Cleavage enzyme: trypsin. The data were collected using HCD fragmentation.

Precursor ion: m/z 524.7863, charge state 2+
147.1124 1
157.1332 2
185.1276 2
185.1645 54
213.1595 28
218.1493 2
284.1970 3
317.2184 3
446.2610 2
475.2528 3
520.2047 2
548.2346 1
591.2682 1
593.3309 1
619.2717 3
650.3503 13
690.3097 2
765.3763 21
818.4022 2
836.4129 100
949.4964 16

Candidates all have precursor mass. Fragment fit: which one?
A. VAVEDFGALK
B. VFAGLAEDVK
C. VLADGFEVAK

Answer C: VLADGFEVAK. The counts of b and y ions that match are 4 for A, 3 for B and 12 for C.

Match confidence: 0.99
Ions assigned:
y1	147.1124
internal-LA-CO	157.1332
internal-LA	185.1276
a2	185.1645
b2	213.1595
y2	218.1493
b3	284.1970
y3	317.2184
y4	446.2610
y9^2+	475.2528
y5	593.3309
y6	650.3503
y7	765.3763
y8-H2O	818.4022
y8	836.4129
y9	949.4964